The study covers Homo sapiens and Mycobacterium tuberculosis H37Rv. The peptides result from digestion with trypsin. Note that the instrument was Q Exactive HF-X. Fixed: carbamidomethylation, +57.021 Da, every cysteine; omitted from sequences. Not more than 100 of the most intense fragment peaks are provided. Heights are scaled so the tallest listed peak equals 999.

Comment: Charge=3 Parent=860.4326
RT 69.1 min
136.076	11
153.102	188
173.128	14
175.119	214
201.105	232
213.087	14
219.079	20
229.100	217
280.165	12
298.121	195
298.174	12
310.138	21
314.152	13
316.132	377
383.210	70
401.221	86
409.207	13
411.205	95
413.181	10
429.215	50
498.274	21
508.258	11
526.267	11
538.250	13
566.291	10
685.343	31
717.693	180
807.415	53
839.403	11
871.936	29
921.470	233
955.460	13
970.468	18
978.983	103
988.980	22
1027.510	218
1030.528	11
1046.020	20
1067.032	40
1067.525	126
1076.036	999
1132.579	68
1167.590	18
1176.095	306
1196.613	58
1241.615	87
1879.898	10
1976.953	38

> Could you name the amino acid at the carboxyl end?
R = arginine.

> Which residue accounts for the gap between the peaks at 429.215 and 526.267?
For a gap of 97.052, the match is proline (P), with residue mass 97.053.

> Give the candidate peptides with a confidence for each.
PMSLPPDVEFNRPFLCILYDR
Assignment confidence: 0.99

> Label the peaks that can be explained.
| m/z | ion |
|---|---|
| 136.076 | imm. Y |
| 175.119 | y1 |
| 201.105 | a2 |
| 213.087 | int(PD) |
| 219.079 | int(MS) |
| 229.100 | b2 |
| 280.165 | int(SLP-H2O) |
| 298.121 | b3-H2O |
| 298.174 | int(SLP) |
| 310.138 | int(PPD) |
| 316.132 | b3 |
| 401.221 | a4 |
| 409.207 | int(PPDV) |
| 411.205 | b4-H2O |
| 429.215 | b4 |
| 498.274 | a5 |
| 508.258 | b5-H2O |
| 526.267 | b5 |
| 538.250 | int(PPDVE) |
| 566.291 | y4 |
| 807.415 | y12++ |
| 839.403 | y6 |
| 871.936 | y13++ |
| 921.470 | y14++ |
| 970.468 | y15-NH3++ |
| 978.983 | y15++ |
| 1027.510 | y16++ |
| 1067.032 | y17-H2O++ |
| 1067.525 | y17-NH3++ |
| 1076.036 | y17++ |
| 1132.579 | y18++ |
| 1167.590 | y19-NH3++ |
| 1176.095 | y19++ |
| 1196.613 | y9 |
| 1241.615 | y20++ |

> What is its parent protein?
Alpha-1-antiproteinase (SERPINA1, P34955, Bos taurus), residues 379 to 399.

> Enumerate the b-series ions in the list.
b2, b3, b4 and b5.